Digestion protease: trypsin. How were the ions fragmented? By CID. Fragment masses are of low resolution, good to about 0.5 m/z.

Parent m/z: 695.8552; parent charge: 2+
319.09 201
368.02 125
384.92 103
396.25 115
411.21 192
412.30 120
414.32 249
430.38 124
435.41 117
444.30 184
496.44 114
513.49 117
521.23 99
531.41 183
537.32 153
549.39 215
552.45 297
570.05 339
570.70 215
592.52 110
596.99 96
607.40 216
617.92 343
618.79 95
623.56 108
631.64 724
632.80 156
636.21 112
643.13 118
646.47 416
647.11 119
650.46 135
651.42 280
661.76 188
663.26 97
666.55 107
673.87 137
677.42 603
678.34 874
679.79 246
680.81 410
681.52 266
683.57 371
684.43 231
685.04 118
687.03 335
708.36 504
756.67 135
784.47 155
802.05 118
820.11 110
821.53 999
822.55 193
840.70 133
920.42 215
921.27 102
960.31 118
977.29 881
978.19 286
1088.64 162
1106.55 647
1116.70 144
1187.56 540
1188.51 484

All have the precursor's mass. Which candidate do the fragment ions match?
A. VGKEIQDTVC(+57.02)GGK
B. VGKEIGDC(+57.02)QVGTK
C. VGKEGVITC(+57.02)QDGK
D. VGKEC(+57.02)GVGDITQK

(C)
Matched fragment ions of the b and y series: 6 for A, 6 for B, 15 for C and 8 for D.

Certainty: 99%
Peaks accounted for:
821.53 → y(7)
977.29 → y(9)
1106.55 → y(10)
1187.56 → b(11)
708.36 → y(6)
1188.51 → b(11) isotope
646.47 → y(12)++
683.57 → b(7)
617.92 → y(11)++
687.03 → prec-H2O++
552.45 → b(6)-H2O
978.19 → y(9) isotope
414.32 → b(4)
607.40 → y(5)
920.42 → y(8)
319.09 → y(3)
822.55 → y(7) isotope
784.47 → b(8)
396.25 → b(4)-H2O
921.27 → y(8) isotope